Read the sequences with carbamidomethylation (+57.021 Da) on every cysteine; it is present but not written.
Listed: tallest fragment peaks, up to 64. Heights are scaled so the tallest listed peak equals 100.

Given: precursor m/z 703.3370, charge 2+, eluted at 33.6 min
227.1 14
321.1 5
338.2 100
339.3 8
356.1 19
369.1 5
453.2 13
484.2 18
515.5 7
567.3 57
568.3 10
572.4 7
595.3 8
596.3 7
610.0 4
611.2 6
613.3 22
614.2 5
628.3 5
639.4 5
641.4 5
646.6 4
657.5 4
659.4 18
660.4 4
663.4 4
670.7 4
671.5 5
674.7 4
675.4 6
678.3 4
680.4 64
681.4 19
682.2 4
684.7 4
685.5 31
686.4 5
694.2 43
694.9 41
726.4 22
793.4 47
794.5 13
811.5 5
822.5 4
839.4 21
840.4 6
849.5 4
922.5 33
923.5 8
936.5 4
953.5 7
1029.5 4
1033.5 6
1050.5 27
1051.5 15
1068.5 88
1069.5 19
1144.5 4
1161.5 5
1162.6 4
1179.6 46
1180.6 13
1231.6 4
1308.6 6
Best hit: PEEQELLNDYR, 99%
PTMs: none; Calculated mass: 1404.6521 Da; Explained intensity: 77%; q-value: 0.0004; Precursor neutral mass: 1404.659 Da; Specificity: one end was not made by the enzyme
Interpreted peaks: b2 = 227.1; y2-NH3 = 321.1; y2 = 338.2; b3 = 356.1; y3 = 453.2; b4 = 484.2; y4 = 567.3; y4 isotope = 568.3; b5-H2O = 595.3; b5 = 613.3; b5 isotope = 614.2; y5-NH3 = 663.4; y5 = 680.4; y5 isotope = 681.4; prec-H2O²⁺ = 694.2; b6 = 726.4; y6 = 793.4; y6 isotope = 794.5; a7 = 811.5; b7-NH3 = 822.5; b7 = 839.4; b7 isotope = 840.4; y7 = 922.5; y7 isotope = 923.5; b8-NH3 = 936.5; b8 = 953.5; y8-NH3 = 1033.5; y8 = 1050.5; b9 = 1068.5; b9 isotope = 1069.5; y9-H2O = 1161.5; y9 = 1179.6; y9 isotope = 1180.6; b10 = 1231.6; y10 = 1308.6

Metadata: The sample: run type: standard; material: synthetic tryptic peptide pool. Which instrument and fragmentation? Orbitrap Fusion ETD and CID. Low-resolution MS/MS; allow 0.5 m/z on fragment masses. These are synthetic peptides, not a digest.